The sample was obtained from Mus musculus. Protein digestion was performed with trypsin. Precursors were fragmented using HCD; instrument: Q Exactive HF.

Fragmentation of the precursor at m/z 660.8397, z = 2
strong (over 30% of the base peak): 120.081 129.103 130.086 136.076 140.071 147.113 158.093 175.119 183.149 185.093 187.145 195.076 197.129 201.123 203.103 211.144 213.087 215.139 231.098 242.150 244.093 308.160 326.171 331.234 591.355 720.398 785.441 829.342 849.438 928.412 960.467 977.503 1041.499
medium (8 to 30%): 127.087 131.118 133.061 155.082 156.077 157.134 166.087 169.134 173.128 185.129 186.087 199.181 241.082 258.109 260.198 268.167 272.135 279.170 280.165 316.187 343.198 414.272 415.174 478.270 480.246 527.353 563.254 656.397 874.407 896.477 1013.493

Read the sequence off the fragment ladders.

Given a precursor m/z of 660.8397 and a charge of 2+, the neutral mass equals 1319.665 Da.

y series (read from the C-terminus; start 19.018, water plus a proton):
y1 147.113: +128.095 = K
y2 260.198: +113.085 = L/I
y3 331.234: +71.036 = A
y4 478.270: +147.036 = M(+15.99)
y5 591.355: +113.085 = L/I
y6 720.398: +129.043 = E
y7 849.438: +129.040 = E
y8 977.503: +128.065 = Q
How far from the last y ion to MH+? 343.17 = unidentified residues

Sequence with mass gaps: [gap 343.17]QEELM[Oxidation]ALK. L stands for leucine or isoleucine, which have the same mass.

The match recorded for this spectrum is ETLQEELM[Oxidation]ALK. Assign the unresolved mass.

343.17 Da is ETL, whose residues add up to 343.174.
Whole peptide: calculated 1319.664 Da, measured 1319.665.

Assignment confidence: near certain
Interpreted peaks: 213.087 -> b2-H2O | 129.103 -> y1-H2O | 849.438 -> y7 | 785.441 -> y7-CH4SO | 147.113 -> y1 | 130.086 -> y1-NH3 | 231.098 -> b2 | 331.234 -> y3 | 326.171 -> b3-H2O | 977.503 -> y8 | 960.467 -> y8-NH3 | 591.355 -> y5 | 720.398 -> y6 | 203.103 -> a2 | 478.270 -> y4 | 480.246 -> y8-H2O^2+ | 343.198 -> TLQ internal | 260.198 -> y2 | 527.353 -> y5-CH4SO | 656.397 -> y6-CH4SO | 316.187 -> a3 | 414.272 -> y4-CH4SO